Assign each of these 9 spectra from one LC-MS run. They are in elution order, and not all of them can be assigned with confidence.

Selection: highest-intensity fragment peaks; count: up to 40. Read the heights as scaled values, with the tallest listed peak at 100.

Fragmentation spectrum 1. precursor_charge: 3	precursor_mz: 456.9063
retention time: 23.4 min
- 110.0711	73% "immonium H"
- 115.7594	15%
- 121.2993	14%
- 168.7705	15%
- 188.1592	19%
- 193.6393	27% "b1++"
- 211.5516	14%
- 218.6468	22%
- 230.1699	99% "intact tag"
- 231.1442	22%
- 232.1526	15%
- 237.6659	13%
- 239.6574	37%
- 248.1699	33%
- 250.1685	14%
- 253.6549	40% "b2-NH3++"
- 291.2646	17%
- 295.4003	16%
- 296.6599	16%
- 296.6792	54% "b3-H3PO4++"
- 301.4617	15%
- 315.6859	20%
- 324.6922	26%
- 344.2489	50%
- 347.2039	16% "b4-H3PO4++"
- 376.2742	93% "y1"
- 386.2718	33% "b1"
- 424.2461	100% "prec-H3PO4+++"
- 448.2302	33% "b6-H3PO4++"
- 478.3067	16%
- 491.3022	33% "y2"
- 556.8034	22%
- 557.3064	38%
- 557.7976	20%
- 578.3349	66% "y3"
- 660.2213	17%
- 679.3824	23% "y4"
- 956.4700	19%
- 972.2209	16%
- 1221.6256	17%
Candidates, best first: {"(+229.16)-RHS(+79.97)TSDK(+229.16)": "99%"}
Chemical formula: C48[13C]8H96N15[15N]2O20P | Monoisotopic mass: 1367.6964 Da | Species: Homo sapiens | Measured neutral mass: 1367.697 Da

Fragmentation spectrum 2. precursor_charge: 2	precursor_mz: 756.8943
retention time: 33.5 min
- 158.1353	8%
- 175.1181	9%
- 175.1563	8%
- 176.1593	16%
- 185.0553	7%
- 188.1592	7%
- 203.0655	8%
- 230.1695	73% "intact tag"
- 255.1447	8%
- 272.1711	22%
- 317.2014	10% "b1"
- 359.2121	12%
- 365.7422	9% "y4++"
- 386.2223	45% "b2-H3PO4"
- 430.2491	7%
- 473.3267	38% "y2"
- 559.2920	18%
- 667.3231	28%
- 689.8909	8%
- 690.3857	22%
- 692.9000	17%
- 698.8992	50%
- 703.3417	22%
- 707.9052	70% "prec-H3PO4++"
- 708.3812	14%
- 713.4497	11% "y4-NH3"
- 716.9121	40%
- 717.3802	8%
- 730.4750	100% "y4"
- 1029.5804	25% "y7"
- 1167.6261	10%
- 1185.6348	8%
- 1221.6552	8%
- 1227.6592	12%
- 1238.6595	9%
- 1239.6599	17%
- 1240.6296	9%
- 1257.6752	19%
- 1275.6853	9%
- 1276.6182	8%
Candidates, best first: {"(+229.16)-SS(+79.97)PSDTRPK(+229.16)": "98%"}
Chemical formula: C55[13C]8H108N15[15N]2O23P | Monoisotopic mass: 1511.7751 Da | Species: Homo sapiens | Measured neutral mass: 1511.774 Da

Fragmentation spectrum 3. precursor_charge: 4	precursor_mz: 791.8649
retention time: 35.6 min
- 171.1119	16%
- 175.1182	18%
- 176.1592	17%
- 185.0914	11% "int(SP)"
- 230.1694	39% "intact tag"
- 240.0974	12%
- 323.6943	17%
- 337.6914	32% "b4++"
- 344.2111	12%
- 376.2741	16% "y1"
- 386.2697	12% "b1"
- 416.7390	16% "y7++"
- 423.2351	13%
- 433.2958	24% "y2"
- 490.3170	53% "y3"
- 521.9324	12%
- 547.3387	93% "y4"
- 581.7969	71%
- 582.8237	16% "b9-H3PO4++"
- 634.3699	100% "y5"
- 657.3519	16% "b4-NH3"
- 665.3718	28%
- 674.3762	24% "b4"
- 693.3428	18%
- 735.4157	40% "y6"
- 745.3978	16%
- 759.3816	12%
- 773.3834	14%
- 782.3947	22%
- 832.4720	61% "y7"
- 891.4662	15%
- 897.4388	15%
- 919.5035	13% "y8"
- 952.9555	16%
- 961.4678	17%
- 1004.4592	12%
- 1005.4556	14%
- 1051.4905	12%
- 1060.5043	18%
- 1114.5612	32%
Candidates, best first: {"(+229.16)-RSSNPPARS(+79.97)QS(+79.97)SDTEQQSPTSGGGK(+229.16)": "25%", "(+229.16)-RSSNPPARS(+79.97)QSS(+79.97)DTEQQSPTSGGGK(+229.16)": "25%", "(+229.16)-RSSNPPARS(+79.97)QSSDT(+79.97)EQQSPTSGGGK(+229.16)": "15%", "(+229.16)-RSSNPPARS(+79.97)QSSDTEQQS(+79.97)PTSGGGK(+229.16)": "5%"}
Measured neutral mass: 3163.430 Da

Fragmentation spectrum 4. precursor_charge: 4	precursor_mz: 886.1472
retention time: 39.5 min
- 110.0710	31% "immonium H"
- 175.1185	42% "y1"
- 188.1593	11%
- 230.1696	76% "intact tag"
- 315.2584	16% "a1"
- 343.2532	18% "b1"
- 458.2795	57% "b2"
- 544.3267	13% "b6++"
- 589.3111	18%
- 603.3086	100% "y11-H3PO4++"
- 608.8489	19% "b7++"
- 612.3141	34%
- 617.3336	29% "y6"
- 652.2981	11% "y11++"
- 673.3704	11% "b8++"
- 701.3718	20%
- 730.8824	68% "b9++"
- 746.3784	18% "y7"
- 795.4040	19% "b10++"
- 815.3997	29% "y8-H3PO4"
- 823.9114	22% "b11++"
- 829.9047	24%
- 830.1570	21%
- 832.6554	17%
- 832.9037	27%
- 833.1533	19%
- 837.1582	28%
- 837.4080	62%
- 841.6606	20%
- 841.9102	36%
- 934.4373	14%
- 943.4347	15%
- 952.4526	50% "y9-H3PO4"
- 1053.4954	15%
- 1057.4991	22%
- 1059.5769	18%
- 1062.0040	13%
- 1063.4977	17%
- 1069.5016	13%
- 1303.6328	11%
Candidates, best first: {"(+229.16)-IDASK(+229.16)NEEDEGHSNSS(+79.97)PRHS(+79.97)EAATAQR": "90%"}
Chemical formula: C131[13C]8H225N43[15N]2O59P2 | Monoisotopic mass: 3540.5674 Da | Species: Homo sapiens | Measured neutral mass: 3540.560 Da

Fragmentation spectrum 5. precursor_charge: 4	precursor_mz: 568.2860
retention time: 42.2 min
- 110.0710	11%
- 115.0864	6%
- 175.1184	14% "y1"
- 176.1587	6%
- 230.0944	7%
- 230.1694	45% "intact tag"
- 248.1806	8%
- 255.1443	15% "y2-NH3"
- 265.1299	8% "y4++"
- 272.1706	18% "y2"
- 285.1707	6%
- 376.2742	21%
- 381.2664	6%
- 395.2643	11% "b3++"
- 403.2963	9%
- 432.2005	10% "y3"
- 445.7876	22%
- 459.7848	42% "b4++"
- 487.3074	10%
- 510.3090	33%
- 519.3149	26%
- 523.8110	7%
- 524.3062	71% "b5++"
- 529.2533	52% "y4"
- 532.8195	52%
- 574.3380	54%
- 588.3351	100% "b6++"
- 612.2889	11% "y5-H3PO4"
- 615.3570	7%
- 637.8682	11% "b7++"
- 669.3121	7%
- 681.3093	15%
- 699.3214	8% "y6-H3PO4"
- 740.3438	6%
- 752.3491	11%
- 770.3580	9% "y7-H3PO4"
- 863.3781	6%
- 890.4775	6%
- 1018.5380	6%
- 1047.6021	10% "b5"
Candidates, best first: {"(+229.16)-K(+229.16)TTEEQVQAST(+79.97)PC(+57.02)PR": "90%", "(+229.16)-K(+229.16)TTEEQVQAS(+79.97)TPC(+57.02)PR": "10%"}
Chemical formula: C86[13C]8H159N24[15N]2O34PS | Monoisotopic mass: 2269.1179 Da | Species: Homo sapiens | Measured neutral mass: 2269.115 Da

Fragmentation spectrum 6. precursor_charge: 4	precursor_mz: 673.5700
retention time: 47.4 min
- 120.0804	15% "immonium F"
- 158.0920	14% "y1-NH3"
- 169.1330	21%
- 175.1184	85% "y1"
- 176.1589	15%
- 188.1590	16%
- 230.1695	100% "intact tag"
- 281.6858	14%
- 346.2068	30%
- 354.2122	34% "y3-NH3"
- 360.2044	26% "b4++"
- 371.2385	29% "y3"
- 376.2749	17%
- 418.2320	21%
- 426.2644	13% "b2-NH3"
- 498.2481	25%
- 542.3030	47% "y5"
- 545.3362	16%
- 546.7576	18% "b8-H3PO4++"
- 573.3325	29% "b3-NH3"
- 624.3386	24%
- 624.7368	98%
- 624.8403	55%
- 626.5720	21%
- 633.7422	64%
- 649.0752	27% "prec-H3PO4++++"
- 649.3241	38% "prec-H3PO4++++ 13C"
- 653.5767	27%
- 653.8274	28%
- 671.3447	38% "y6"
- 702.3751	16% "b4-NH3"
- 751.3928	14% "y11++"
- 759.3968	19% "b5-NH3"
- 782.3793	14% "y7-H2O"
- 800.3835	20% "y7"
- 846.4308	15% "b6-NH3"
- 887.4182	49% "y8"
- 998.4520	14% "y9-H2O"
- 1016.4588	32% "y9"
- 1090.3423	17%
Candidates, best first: {"(+229.16)-RGFEGSC(+57.02)S(+79.97)QK(+229.16)ESEEGNPVR": "70%", "(+229.16)-RGFEGS(+79.97)C(+57.02)SQK(+229.16)ESEEGNPVR": "25%"}
Species: Homo sapiens | Measured neutral mass: 2690.251 Da

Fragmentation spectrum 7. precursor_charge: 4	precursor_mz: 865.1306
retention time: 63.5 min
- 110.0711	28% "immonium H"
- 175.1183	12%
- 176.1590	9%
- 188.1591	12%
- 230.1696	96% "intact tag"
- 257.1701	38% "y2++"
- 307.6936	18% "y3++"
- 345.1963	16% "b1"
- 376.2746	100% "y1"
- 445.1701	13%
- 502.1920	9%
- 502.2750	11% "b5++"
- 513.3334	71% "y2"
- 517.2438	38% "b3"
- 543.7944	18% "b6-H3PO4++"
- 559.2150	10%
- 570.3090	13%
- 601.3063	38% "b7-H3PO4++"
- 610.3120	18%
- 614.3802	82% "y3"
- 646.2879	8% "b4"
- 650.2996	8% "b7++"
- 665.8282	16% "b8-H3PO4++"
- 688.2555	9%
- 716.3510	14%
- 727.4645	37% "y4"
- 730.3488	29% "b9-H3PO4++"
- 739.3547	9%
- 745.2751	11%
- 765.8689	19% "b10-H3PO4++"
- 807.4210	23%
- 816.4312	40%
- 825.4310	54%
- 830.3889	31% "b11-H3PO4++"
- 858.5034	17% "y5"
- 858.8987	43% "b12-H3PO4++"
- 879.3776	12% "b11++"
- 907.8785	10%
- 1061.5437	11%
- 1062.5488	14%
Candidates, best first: {"(+229.16)-DGDEK(+229.16)T(+79.97)DEEAEGPYS(+79.97)DNEMLTHK(+229.16)": "70%", "(+229.16)-DGDEK(+229.16)T(+79.97)DEEAEGPY(+79.97)SDNEMLTHK(+229.16)": "30%"}
Species: Homo sapiens | Measured neutral mass: 3456.493 Da

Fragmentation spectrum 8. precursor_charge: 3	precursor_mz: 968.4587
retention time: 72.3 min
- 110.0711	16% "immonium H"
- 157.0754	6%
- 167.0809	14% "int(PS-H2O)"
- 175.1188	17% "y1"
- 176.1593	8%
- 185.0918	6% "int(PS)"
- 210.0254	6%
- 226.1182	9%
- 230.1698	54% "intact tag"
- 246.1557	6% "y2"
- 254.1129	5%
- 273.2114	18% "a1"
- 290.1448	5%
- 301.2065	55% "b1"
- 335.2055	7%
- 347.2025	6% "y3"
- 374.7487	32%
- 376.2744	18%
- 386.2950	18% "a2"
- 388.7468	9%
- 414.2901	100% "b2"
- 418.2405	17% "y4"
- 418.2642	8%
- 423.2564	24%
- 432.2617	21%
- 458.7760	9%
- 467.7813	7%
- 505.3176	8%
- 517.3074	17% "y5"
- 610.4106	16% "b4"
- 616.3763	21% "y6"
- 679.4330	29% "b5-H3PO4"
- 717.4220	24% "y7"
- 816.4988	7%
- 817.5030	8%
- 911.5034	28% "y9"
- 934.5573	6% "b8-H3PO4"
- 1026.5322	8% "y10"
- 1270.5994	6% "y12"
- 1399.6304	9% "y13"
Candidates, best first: {"(+229.16)-AIPVS(+79.97)PSAVEEDEDEDGHTVVATAR": "95%"}
Chemical formula: C116[13C]4H193N31[15N]O49P | Monoisotopic mass: 2902.3436 Da | Species: Homo sapiens | Measured neutral mass: 2902.354 Da

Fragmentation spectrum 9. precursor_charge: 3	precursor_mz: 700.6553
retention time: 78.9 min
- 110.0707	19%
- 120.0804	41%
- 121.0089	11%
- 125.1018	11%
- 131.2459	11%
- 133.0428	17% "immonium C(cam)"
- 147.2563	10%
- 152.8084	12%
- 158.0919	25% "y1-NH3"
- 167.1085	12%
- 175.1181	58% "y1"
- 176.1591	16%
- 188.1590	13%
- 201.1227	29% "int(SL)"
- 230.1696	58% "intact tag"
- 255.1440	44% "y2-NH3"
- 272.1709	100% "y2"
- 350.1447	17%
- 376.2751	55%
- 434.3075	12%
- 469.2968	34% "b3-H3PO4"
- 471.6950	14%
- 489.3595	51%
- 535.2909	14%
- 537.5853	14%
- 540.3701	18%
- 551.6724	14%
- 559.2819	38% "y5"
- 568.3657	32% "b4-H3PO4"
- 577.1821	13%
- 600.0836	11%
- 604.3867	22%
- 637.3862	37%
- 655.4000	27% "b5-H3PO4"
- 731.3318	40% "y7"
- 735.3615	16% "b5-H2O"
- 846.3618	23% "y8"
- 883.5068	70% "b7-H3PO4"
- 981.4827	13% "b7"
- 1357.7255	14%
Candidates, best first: {"(+229.16)-LGS(+79.97)VSLDLC(+57.02)DGDTGEPR": "98%"}
Chemical formula: C80[13C]4H140N22[15N]O35PS | Monoisotopic mass: 2098.9445 Da | Species: Homo sapiens | Measured neutral mass: 2098.944 Da

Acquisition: The sample comes from Homo sapiens. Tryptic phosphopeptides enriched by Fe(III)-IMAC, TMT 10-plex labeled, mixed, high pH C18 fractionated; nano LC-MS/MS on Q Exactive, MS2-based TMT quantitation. Sample details: material: biliary tract cancer cells; strain: KKU-055; time: 30 min; extract: Fe(III)-IMAC phosphopeptide enrichment. Protein cleavage by trypsin. The instrument was Q Exactive.